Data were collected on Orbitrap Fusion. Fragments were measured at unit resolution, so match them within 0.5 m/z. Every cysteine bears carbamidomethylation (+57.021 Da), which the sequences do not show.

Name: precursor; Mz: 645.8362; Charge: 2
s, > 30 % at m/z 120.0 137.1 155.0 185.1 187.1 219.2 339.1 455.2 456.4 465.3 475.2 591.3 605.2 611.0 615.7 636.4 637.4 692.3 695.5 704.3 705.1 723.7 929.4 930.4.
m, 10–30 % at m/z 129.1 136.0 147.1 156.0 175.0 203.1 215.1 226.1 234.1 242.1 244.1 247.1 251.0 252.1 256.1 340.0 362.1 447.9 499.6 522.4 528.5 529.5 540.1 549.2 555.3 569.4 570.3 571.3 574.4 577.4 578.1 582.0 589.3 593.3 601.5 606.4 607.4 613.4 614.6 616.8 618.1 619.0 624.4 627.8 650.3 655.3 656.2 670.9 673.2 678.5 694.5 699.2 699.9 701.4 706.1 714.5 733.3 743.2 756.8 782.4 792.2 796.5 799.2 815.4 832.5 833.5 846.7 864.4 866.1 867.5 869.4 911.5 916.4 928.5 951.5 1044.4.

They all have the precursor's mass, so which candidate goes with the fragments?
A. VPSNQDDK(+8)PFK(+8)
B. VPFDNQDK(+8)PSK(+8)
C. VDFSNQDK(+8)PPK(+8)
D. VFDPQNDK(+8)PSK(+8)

D, which is VFDPQNDK(+8)PSK(+8). Matched b and y ions by option: 3 for A, 6 for B, 6 for C and 13 for D.

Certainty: 0.99
Fragment matches: 155.0 (y1); 242.1 (y2); 339.1 (y3); 475.2 (y4); 704.3 (y6); 832.5 (y7); 929.4 (y8); 465.3 (y8++); 1044.4 (y9); 247.1 (b2); 362.1 (b3); 137.1 (y1-H2O); 799.2 (b7-NH3); 219.2 (a2); 636.4 (prec-H2O++); 120.0 (imm. F); 930.4 (y8 13C)